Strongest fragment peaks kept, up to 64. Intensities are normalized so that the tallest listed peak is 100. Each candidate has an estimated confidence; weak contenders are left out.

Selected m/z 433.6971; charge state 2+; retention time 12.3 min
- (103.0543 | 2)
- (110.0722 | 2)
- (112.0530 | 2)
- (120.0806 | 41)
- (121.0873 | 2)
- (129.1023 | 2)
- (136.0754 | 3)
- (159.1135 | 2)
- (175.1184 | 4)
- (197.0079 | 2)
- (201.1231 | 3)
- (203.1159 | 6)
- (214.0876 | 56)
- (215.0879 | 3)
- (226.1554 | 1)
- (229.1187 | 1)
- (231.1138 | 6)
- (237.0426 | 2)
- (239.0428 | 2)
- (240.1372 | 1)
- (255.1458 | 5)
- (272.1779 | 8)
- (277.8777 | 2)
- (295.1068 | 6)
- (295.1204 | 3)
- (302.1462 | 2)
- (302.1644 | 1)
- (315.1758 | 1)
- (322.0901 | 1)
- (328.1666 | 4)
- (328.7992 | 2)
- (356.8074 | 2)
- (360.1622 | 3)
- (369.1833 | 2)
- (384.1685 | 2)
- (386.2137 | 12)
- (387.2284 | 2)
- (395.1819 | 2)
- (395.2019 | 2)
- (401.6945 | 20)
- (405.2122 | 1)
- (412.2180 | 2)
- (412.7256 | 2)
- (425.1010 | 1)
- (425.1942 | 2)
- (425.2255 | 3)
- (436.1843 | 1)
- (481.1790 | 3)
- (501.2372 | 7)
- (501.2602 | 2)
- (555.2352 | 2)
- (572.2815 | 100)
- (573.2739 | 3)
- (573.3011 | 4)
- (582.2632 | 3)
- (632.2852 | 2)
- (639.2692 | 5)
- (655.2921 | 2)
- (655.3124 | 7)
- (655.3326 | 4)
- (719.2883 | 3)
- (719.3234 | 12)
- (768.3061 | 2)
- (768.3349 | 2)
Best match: FM[Oxidation]ADNPR
Posterior probability: 0.99
Alternative assignments: none close
Molecular formula: C36H55N11O12S; Calculated monoisotopic mass: 865.3752 Da; Precursor error: +5.1 ppm; Backbone bonds with an ion: 5 of 6; Precursor neutral mass: 865.380 Da
Interpreted peaks:
  175.1184 y1
  386.2137 y3
  501.2372 y4
  572.2815 y5
  719.3234 y6
  360.1622 y6 2+
  295.1068 b2
  481.1790 b4
  255.1458 y2-NH3
  369.1833 y3-NH3
  655.3124 y6-CH4SO
  231.1138 b2-CH4SO
  401.6945 precursor-CH4SO 2+
  120.0806 Imm-F

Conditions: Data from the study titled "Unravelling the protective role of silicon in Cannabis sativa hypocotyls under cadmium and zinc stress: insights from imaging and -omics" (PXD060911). Sample species: Cannabis sativa. The sample: material: hypocotyl; treatment: cadmium + silicon. enzyme=trypsin. Precursors were fragmented using CID; instrument: TripleTOF 6600.